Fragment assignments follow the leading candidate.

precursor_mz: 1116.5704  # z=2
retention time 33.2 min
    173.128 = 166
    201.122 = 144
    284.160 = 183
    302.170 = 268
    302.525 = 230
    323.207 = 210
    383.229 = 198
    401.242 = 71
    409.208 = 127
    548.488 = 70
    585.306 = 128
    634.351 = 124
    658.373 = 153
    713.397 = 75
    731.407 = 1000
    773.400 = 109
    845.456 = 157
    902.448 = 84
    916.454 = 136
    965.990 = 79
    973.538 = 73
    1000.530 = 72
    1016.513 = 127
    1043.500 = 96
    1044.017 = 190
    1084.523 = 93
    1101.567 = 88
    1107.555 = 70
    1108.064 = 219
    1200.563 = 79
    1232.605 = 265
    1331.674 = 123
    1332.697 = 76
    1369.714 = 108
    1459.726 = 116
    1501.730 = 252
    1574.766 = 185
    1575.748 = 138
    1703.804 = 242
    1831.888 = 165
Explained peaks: 409.21 (y3 +FDK) | 634.35 (y5 +PK) | 731.41 (y6 +P) | 845.46 (y7 +N) | 1101.57 (y9 +QQ) | 1232.61 (y10 +M) | 1331.67 (y11 +V) | 1459.73 (y12 +Q) | 1574.77 (y13 +D) | 1703.80 (y14 +E) | 1831.89 (y15 +K) | 916.45 (y15^2) | 965.99 (y16^2 +V) | 1016.51 (y17^2 +T) | 201.12 (b2 +TV) | 302.17 (b3 +T) | 401.24 (b4 +V) | 658.37 (b6 +KE) | 773.40 (b7 +D) | 1000.53 (b9 +QV) | 1501.73 (b13) | 1043.50 (b18^2) | 713.40 (y6-H2O) | 1084.52 (y9-NH3) | 284.16 (b3-H2O) | 383.23 (b4-H2O) | 173.13 (a2) | 1107.56 (precursor-H2O^2) | 1108.06 (precursor-NH3^2) | 323.21 (int PPK) | 585.31 (int PPKFD)
Peptide call: TVTVKEDQVMQQNPPKFDK
Confidence in the match: very high
PTMs: none
Molecular formula: C97H158N26O32S
Intensity explained: 84%
Backbone bonds with an ion: 14 of 18
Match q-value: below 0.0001
Neutral mass: 2231.126 Da
Stretches of unproven order: T1-V2, P15-K16, F17-D18

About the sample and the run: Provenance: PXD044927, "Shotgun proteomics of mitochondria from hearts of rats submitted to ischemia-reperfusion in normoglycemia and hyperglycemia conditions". The sample under study is from Rattus norvegicus. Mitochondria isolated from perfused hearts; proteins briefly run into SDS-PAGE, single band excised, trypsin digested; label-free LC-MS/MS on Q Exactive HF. Conditions of this sample: material: cardiac mitochondria; treatment: ex vivo ischemia-reperfusion; medium: hyperglycemic Krebs-Henseleit buffer. Enzyme: trypsin. The instrument in this experiment was Q Exactive HF.